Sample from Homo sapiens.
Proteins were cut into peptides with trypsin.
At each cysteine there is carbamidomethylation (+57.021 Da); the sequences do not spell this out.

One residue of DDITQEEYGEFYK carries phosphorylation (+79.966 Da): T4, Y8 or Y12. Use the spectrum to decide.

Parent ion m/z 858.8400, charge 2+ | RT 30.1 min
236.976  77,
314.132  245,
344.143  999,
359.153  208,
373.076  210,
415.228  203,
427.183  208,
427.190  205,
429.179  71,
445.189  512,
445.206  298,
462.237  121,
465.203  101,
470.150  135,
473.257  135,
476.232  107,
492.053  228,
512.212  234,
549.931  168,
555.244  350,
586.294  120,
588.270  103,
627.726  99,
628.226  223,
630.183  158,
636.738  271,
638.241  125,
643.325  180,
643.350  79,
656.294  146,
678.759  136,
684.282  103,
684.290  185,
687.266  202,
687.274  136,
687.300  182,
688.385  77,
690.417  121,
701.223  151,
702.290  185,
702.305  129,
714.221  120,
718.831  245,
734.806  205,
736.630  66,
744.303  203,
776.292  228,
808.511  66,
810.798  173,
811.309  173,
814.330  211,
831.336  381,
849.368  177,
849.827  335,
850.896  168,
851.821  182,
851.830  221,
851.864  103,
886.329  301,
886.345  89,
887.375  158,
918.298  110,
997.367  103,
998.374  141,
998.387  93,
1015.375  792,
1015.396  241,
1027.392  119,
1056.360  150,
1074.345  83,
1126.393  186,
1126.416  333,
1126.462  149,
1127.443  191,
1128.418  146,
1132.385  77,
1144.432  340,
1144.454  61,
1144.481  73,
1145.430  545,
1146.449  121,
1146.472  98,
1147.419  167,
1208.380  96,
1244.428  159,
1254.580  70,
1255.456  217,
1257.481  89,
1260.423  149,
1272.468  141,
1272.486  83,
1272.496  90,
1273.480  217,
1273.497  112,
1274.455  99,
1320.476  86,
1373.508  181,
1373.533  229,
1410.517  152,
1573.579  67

The modification sits at Y8, so the peptide is DDITQEEY[Phospho]GEFYK. A modification at Y8 accounts for b4 at 445.189, b7 at 831.336 and y7 at 1015.375, whereas one at T4 does not. Looking at y4 at 586.294, b8 at 1074.345 and b10 at 1260.423, the match is with Y8, not with Y12.

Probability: 0.98
Matched peaks:
344.14 b3
359.15 int. TQE
427.18 b4-H2O
445.19 b4
555.24 b5-H2O
586.29 y4
628.23 y9-NH3^2+
630.18 int. QEEY[Phospho]
636.74 y9^2+
678.76 y10-NH3^2+
684.28 b6-H2O
687.27 y10^2+
702.29 b6
734.81 y11-H2O^2+
831.34 b7
849.83 precursor-H2O^2+
886.35 y6
997.37 y7-H2O
998.37 y7-NH3
1015.38 y7
1056.36 b8-H2O
1074.35 b8
1126.42 y8-H2O
1144.43 y8
1255.46 y9-NH3
1260.42 b10
1272.49 y9
1273.50 y9 isotope
1373.53 y10